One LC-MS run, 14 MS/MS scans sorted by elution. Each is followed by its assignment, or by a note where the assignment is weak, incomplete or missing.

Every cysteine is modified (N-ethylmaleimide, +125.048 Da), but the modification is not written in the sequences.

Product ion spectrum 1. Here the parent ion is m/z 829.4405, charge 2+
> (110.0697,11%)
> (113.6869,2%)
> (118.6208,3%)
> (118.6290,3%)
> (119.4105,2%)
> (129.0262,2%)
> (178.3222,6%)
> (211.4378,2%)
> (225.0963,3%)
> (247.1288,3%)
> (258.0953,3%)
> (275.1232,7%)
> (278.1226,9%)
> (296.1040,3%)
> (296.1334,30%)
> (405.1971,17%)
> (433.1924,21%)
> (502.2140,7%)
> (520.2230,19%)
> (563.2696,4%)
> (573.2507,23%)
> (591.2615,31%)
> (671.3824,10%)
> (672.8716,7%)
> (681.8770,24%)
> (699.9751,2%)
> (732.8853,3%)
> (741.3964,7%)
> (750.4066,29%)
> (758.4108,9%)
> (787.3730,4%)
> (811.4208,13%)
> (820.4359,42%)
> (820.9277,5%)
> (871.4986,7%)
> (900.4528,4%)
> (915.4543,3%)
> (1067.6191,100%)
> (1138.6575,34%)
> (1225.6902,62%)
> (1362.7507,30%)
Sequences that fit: {"SAHHSAPVLSPATVQR": "99%"}
Mass error: -1.9 ppm | Intensity explained: 92%
Peaks accounted for: 1067.6191 (y10) | 1225.6902 (y12) | 820.4359 (p-H2O++) | 1138.6575 (y11) | 591.2615 (b6) | 1362.7507 (y13) | 296.1334 (b3) | 750.4066 (y14++) | 681.8770 (y13++) | 573.2507 (b6-H2O) | 433.1924 (b4) | 520.2230 (b5) | 405.1971 (a4) | 110.0697 (imm(H)) | 671.3824 (y6) | 278.1226 (b3-H2O) | 758.4108 (y7) | 741.3964 (y7-NH3) | 672.8716 (y13-H2O++) | 871.4986 (y8) | 275.1232 (int(HH)) | 502.2140 (b5-H2O) | 820.9277 (p-NH3++) | 563.2696 (a6) | 787.3730 (b8) | 247.1288 (int(HH-CO)) | 225.0963 (int(HS))

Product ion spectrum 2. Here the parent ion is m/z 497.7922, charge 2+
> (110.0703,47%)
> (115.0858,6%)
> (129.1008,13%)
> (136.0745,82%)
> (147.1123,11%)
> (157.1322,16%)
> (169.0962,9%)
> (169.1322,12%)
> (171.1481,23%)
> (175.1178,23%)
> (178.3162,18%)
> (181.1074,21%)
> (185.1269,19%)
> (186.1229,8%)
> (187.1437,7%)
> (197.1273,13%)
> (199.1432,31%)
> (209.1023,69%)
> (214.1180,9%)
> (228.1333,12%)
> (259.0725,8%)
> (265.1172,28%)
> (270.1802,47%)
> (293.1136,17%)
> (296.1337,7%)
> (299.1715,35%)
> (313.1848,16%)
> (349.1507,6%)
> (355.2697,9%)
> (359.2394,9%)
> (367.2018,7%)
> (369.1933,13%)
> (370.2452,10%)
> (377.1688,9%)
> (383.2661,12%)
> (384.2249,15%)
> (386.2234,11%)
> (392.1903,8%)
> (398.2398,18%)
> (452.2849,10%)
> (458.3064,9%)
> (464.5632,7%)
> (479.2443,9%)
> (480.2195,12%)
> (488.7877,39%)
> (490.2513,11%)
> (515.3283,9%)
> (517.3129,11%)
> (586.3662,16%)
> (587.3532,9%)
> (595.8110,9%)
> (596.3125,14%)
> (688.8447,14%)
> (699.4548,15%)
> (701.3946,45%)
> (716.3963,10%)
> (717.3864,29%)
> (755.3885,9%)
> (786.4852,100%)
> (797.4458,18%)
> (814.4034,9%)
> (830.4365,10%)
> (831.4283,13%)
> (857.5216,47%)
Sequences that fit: {"HASIAVAVAR": "99%"}
Mass error: -2.1 ppm | Intensity explained: 36%
Peaks accounted for: 786.4852 (y8) | 209.1023 (b2) | 110.0703 (imm(H)) | 857.5216 (y9) | 270.1802 (int(VAV)) | 488.7877 (p-H2O++) | 175.1178 (y1) | 181.1074 (a2) | 586.3662 (y6) | 699.4548 (y7) | 515.3283 (y5) | 296.1337 (b3)

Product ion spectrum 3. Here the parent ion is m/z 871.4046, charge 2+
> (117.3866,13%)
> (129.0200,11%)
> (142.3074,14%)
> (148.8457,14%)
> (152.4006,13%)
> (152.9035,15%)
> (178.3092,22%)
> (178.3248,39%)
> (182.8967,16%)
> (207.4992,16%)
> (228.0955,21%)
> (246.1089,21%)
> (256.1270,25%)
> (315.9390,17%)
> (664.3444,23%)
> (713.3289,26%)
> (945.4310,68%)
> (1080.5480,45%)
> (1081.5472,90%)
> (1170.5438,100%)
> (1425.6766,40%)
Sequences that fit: {"SSAAPGTPGAPPMTNEEK": "60%"}
Peaks accounted for: 1170.5438 (y11) | 945.4310 (y8) | 1425.6766 (y14) | 713.3289 (y14++) | 256.1270 (int(PGT)) | 246.1089 (b3) | 228.0955 (b3-H2O)

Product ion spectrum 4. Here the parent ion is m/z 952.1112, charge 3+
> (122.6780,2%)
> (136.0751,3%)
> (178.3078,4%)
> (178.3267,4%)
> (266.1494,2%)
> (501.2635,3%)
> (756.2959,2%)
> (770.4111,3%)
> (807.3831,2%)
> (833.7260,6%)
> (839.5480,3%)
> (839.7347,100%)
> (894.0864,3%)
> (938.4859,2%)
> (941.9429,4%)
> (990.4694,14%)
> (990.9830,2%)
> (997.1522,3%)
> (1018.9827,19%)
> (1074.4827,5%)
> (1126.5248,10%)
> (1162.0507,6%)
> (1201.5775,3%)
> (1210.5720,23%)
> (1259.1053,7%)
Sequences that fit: {"SSYPPASQGPPPGAGEQLSAEEEEQRR": "90%"}
Mass error: -1.7 ppm | Intensity explained: 86%
Peaks accounted for: 839.7347 (y24+++) | 1210.5720 (y23++) | 1018.9827 (y19++) | 990.4694 (y18++) | 1126.5248 (y21++) | 1259.1053 (y24++) | 1162.0507 (y22++) | 1074.4827 (y20-NH3++) | 941.9429 (y17++) | 894.0864 (y25+++) | 136.0751 (imm(Y)) | 1201.5775 (y23-H2O++) | 266.1494 (int(PPA)) | 807.3831 (y14-H2O++)

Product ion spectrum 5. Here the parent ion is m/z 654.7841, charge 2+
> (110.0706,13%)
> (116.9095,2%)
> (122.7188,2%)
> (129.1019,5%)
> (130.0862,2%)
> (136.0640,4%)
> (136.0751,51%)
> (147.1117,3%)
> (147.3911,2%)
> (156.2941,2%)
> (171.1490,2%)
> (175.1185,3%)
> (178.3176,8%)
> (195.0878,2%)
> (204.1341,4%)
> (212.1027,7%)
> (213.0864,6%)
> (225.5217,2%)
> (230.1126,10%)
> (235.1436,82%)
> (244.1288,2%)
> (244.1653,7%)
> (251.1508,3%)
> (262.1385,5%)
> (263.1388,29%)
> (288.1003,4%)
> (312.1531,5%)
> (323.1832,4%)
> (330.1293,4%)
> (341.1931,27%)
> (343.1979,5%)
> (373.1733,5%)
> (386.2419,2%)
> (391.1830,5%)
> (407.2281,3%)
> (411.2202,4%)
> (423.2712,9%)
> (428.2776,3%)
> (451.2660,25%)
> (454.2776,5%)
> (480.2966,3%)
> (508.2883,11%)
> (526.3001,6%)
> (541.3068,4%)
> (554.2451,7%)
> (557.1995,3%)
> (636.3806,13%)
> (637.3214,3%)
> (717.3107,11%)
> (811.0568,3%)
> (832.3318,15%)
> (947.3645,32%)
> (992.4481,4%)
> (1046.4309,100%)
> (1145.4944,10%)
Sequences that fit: {"YVVDDYYEDK": "99%"}
Mass error: -1.6 ppm | Intensity explained: 62%
Peaks accounted for: 1046.4309 (y8) | 235.1436 (a2) | 136.0751 (imm(Y)) | 947.3645 (y7) | 263.1388 (b2) | 832.3318 (y6) | 717.3107 (y5) | 1145.4944 (y9) | 554.2451 (y4) | 262.1385 (y2) | 391.1830 (y3) | 129.1019 (y1-H2O) | 373.1733 (y3-H2O) | 330.1293 (int(VDD)) | 147.1117 (y1) | 244.1288 (y2-H2O) | 130.0862 (y1-NH3)

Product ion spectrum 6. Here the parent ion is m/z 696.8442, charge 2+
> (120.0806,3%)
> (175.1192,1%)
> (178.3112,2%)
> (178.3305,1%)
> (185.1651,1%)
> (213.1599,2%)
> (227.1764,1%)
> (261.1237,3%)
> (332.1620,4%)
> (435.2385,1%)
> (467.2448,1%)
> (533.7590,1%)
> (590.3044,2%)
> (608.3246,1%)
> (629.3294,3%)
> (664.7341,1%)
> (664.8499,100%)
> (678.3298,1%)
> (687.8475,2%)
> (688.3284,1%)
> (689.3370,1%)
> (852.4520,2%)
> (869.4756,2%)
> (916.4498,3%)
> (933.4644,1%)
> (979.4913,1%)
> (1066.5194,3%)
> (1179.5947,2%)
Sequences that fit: {"[Acetyl]-AFAQPFPM[Oxidation]NRR": "90%"}
Mass error: -2.1 ppm | Intensity explained: 83%
Peaks accounted for: 664.8499 (p-CH4SO++) | 332.1620 (b3) | 261.1237 (b2) | 916.4498 (y7-NH3) | 120.0806 (imm(F)) | 687.8475 (p-H2O++) | 869.4756 (y7-CH4SO) | 467.2448 (y7++) | 933.4644 (y7) | 435.2385 (y7-CH4SO++) | 688.3284 (p-NH3++) | 175.1192 (y1)

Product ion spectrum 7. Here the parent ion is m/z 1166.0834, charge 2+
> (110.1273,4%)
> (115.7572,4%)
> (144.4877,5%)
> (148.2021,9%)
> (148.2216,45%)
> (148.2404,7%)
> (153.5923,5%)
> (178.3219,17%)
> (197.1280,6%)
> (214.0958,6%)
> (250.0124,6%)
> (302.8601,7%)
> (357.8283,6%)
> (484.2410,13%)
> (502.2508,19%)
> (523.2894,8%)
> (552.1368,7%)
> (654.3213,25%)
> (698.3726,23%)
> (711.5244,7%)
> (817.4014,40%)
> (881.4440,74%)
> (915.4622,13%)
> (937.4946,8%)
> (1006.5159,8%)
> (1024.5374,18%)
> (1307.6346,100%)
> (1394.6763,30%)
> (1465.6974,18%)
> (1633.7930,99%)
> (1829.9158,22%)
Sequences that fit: {"LTSAEPVPAASPPTMPPTGPAADR": "90%"}
Mass error: -2.3 ppm | Intensity explained: 80%
Peaks accounted for: 1307.6346 (y13) | 1633.7930 (y17) | 881.4440 (y9) | 817.4014 (y17++) | 1394.6763 (y14) | 654.3213 (y13++) | 698.3726 (b7) | 1829.9158 (y19) | 502.2508 (b5) | 1465.6974 (y15) | 1024.5374 (b11) | 915.4622 (y19++) | 484.2410 (b5-H2O) | 523.2894 (int(PVPAAS)) | 1006.5159 (b11-H2O) | 937.4946 (b10) | 197.1280 (b2-H2O)

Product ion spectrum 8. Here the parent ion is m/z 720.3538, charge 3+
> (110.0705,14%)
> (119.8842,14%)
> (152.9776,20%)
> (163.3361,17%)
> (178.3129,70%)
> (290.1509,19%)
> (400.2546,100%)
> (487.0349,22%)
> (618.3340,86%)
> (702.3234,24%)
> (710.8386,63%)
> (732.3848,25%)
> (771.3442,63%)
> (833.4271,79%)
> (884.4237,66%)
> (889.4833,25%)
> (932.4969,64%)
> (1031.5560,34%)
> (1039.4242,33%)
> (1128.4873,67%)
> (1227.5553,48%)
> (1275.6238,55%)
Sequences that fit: {"HYGVENAIDEVVTNPAQFR": "90%"}
Mass error: -2.2 ppm | Intensity explained: 60%
Peaks accounted for: 618.3340 (y5) | 833.4271 (y7) | 1128.4873 (b10) | 884.4237 (b8) | 932.4969 (y8) | 771.3442 (b7) | 1275.6238 (y11) | 1227.5553 (b11) | 1031.5560 (y9) | 732.3848 (y6) | 110.0705 (imm(H))

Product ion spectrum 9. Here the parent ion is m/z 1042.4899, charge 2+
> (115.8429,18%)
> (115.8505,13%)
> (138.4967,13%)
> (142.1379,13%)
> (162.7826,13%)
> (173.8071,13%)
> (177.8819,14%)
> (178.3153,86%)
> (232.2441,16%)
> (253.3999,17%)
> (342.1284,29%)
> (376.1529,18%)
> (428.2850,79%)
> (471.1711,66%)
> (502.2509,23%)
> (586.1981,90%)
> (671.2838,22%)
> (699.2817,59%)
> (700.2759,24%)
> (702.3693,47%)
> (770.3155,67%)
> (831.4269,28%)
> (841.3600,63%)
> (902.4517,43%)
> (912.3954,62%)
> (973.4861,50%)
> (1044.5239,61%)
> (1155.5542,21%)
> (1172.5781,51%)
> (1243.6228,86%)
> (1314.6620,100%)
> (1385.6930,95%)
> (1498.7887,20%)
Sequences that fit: {"DPEEDIAAAQAAAEGGEGGVVK": "99%"}
Mass error: -2.5 ppm | Intensity explained: 75%
Peaks accounted for: 1314.6620 (y15) | 1385.6930 (y16) | 586.1981 (b5) | 1243.6228 (y14) | 770.3155 (b7) | 471.1711 (b4) | 841.3600 (b8) | 912.3954 (b9) | 1044.5239 (y12) | 699.2817 (b6) | 1172.5781 (y13) | 973.4861 (y11) | 702.3693 (y8) | 902.4517 (y10) | 342.1284 (b3) | 831.4269 (y9) | 671.2838 (a6) | 1155.5542 (y13-NH3) | 1498.7887 (y17)

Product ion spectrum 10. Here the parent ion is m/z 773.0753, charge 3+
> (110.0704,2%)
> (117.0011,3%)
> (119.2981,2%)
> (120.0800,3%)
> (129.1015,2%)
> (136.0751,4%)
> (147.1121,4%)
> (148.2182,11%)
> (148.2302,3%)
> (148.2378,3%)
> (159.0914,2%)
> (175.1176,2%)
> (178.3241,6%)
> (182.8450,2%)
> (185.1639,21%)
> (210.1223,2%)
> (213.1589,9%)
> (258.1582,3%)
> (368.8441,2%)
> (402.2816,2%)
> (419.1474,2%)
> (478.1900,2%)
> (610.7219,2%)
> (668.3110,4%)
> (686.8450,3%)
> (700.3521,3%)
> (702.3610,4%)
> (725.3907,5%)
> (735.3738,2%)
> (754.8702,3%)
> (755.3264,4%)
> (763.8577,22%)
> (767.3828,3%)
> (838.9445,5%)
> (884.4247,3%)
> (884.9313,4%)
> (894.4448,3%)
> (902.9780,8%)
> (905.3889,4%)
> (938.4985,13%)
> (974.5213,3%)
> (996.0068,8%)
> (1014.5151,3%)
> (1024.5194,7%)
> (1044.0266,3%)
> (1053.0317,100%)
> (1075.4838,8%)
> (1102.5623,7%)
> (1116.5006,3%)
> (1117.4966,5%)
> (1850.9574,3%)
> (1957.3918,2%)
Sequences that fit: {"LVGGDAQNLATRFPQDTLSSVK": "90%"}
Mass error: -1.4 ppm | Intensity explained: 63% | From protein: BY PROTMAP: gi|472582732|gb|EMS20403.1| protein of heat shock protein Hsp70 family [Rhodosporidium toruloides NP11] gi|647401986|emb|CDR48293.1| RHTO0S17e00562g1_1 [Rhodosporidium toruloides] (FGENESH: predicted gene_13.127, A0A0K3CT81)
Peaks accounted for: 1053.0317 (y20++) | 185.1639 (a2) | 938.4985 (y17++) | 213.1589 (b2) | 996.0068 (y18++) | 902.9780 (y16++) | 1102.5623 (y21++) | 1024.5194 (y19++) | 725.3907 (y13++) | 838.9445 (y15++) | 147.1121 (y1) | 702.3610 (y20+++) | 884.9313 (b17-NH3++ iso1) | 258.1582 (y5-H2O++) | 1044.0266 (y20-H2O++) | 974.5213 (y9) | 884.4247 (b17-NH3++) | 120.0800 (imm(F)) | 735.3738 (y21+++) | 129.1015 (y1-H2O)

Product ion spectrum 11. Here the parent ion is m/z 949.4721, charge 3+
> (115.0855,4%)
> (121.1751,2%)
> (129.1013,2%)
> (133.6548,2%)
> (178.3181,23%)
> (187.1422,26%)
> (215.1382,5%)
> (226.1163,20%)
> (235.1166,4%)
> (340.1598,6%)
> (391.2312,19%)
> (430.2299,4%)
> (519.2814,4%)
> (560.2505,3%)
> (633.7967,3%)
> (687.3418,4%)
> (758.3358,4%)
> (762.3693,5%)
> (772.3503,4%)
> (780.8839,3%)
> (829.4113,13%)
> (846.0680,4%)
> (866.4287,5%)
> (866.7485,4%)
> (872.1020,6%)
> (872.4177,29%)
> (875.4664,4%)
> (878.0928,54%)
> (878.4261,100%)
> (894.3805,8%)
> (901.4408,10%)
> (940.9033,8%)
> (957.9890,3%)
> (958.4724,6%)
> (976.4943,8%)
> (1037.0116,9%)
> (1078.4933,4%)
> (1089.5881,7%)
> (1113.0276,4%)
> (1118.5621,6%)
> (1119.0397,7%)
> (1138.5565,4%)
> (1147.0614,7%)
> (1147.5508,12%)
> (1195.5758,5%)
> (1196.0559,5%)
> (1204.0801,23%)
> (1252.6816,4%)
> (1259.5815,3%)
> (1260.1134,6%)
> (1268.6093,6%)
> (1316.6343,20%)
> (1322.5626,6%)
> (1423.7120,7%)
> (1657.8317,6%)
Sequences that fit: {"TLPQNGYGTLGSPHGNYLTLNEGAPFK": "99%"}
Mass error: -3.2 ppm | Intensity explained: 69%
Peaks accounted for: 878.4261 (y25+++ iso1) | 878.0928 (y25+++) | 187.1422 (a2) | 1204.0801 (y23++) | 226.1163 (int(GAP)) | 1316.6343 (y25++) | 391.2312 (y3) | 829.4113 (y15++) | 901.4408 (y17++) | 1037.0116 (y20++) | 976.4943 (y9) | 1147.0614 (y22++) | 1089.5881 (y10) | 1423.7120 (b14) | 1268.6093 (b13-H2O) | 340.1598 (int(PQN)) | 1657.8317 (y15) | 1118.5621 (y21++) | 215.1382 (b2) | 1195.5758 (y23-NH3++) | 762.3693 (y7) | 1252.6816 (y11) | 1138.5565 (y22-NH3++) | 875.4664 (y8) | 519.2814 (y5) | 957.9890 (y18++) | 1259.5815 (y24-NH3++) | 780.8839 (y14++) | 129.1013 (y1-H2O)
Likely co-fragmented peptide: QFDSVDEAISDDFPDAK, 2+, precursor 949.92. Ions: 430.2299 (y4) | 894.3805 (y8) | 1078.4933 (y10) | 1322.5626 (y12)

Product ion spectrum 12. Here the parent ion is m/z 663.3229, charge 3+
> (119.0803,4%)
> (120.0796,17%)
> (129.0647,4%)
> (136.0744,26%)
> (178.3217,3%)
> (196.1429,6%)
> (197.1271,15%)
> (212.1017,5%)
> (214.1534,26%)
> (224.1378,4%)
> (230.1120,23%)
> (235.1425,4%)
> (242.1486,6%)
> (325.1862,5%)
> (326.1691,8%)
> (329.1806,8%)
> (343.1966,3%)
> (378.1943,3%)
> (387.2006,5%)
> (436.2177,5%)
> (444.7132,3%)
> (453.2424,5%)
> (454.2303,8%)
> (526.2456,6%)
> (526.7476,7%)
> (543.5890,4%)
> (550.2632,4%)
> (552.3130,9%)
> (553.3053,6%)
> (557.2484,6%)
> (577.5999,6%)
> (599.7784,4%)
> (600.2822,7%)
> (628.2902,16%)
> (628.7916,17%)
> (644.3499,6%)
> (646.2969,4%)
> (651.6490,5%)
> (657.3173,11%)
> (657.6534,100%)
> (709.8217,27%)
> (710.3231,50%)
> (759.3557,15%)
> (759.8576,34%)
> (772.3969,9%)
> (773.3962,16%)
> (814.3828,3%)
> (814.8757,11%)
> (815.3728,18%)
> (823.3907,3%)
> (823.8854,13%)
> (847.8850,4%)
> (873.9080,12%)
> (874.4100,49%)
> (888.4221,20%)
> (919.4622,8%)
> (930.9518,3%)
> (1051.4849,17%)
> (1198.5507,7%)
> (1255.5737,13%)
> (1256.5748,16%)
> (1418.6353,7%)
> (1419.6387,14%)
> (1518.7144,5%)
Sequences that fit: {"QITQVYGFYDECLRK": "99%"}
Mass error: -2.0 ppm | Intensity explained: 55%
Peaks accounted for: 709.8217 (y10++) | 136.0744 (imm(Y)) | 214.1534 (a2) | 230.1120 (int(TQ)) | 888.4221 (y6) | 815.3728 (y12-NH3++ iso1) | 628.7916 (y9++ iso1) | 1051.4849 (y7) | 120.0796 (imm(F)) | 1256.5748 (y9 iso1) | 773.3962 (y5) | 628.2902 (y9++) | 759.3557 (y11++) | 1255.5737 (y9) | 873.9080 (y13++) | 657.3173 (p-H2O+++) | 814.8757 (y12-NH3++) | 772.3969 (b7-H2O) | 552.3130 (b5-H2O) | 454.2303 (b4-NH3) | 326.1691 (b3-NH3) | 329.1806 (int(TQV)) | 919.4622 (b8-H2O) | 1418.6353 (y10) | 1198.5507 (y8) | 526.7476 (y7++ iso1) | 242.1486 (b2) | 526.2456 (y7++) | 644.3499 (y4) | 325.1862 (b3-H2O) | 453.2424 (b4-H2O) | 387.2006 (y5++) | 212.1017 (int(TQ-H2O)) | 599.7784 (y8++) | 224.1378 (b2-H2O) | 343.1966 (b3) | 378.1943 (y5-H2O++) | 444.7132 (y6++) | 823.3907 (y12++) | 814.3828 (y12-H2O++)

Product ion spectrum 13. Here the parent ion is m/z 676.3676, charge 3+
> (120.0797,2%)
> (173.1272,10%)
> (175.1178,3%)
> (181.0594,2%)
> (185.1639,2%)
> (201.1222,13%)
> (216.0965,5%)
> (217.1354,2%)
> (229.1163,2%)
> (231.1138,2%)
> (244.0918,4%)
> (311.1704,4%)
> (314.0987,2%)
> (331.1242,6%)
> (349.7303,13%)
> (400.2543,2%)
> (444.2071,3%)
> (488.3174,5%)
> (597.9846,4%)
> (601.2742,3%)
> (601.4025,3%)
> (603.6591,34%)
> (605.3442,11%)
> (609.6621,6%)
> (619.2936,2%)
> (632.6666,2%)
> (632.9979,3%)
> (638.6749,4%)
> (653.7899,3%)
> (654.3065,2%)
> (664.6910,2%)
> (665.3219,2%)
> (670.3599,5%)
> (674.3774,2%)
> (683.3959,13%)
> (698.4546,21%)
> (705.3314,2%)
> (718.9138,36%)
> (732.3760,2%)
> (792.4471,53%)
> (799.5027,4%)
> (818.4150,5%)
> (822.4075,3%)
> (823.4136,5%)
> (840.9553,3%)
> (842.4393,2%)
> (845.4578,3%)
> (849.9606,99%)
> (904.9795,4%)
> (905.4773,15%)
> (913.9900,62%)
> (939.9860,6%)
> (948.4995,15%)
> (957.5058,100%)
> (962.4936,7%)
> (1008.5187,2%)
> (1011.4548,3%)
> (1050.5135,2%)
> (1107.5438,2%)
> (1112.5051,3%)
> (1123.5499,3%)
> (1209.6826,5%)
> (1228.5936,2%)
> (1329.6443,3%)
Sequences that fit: {"ISQDFARPPSETPLSILR": "99%"}
Mass error: -1.9 ppm | Intensity explained: 83%
Peaks accounted for: 957.5058 (y17++) | 849.9606 (y15++) | 913.9900 (y16++) | 792.4471 (y14++) | 718.9138 (y13++) | 698.4546 (y6) | 948.4995 (y17-H2O++) | 905.4773 (y16-NH3++) | 349.7303 (y6++) | 201.1222 (b2) | 683.3959 (y12++) | 605.3442 (y11++) | 173.1272 (a2) | 609.6621 (y16+++) | 331.1242 (int(SQD)) | 670.3599 (p-H2O+++) | 1209.6826 (y11) | 488.3174 (y4) | 216.0965 (int(SQ)) | 818.4150 (b7) | 799.5027 (y7) | 244.0918 (int(QD)) | 638.6749 (y17+++) | 904.9795 (y16-H2O++) | 311.1704 (b3-H2O) | 175.1178 (y1) | 444.2071 (b4) | 601.4025 (y5) | 840.9553 (y15-H2O++) | 1329.6443 (b12) | 665.3219 (b12++) | 705.3314 (b13-NH3++) | 120.0797 (imm(F)) | 400.2543 (y7++) | 1228.5936 (b11)

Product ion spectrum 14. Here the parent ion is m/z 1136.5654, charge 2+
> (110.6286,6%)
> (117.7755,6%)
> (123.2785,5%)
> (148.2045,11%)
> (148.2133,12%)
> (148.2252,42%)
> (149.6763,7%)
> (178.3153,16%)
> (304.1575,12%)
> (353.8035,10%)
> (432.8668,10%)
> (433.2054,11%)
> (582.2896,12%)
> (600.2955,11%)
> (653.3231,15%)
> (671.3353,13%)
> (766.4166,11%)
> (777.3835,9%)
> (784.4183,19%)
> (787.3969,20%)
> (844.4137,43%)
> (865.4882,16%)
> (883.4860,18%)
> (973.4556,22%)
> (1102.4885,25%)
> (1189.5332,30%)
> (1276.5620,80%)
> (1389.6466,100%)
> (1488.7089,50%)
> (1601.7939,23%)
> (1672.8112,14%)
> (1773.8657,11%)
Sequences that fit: {"ALGDAATALVLSSEEGPASVEER": "99%"}
Mass error: -3.0 ppm | Intensity explained: 81%
Peaks accounted for: 1389.6466 (y13) | 1276.5620 (y12) | 1488.7089 (y14) | 844.4137 (y8) | 1189.5332 (y11) | 1102.4885 (y10) | 1601.7939 (y15) | 973.4556 (y9) | 787.3969 (y7) | 784.4183 (b9) | 883.4860 (b10) | 865.4882 (b10-H2O) | 653.3231 (b8-H2O) | 1672.8112 (y16) | 671.3353 (b8) | 582.2896 (b7-H2O) | 304.1575 (y2) | 766.4166 (b9-H2O) | 600.2955 (b7) | 433.2054 (y3) | 1773.8657 (y17)

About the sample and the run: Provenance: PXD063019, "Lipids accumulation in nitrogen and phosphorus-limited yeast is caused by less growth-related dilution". Species listed for the study: Yarrowia lipolytica and Rhodotorula toruloides. Protease for the digest: trypsin. The fragments were produced by HCD.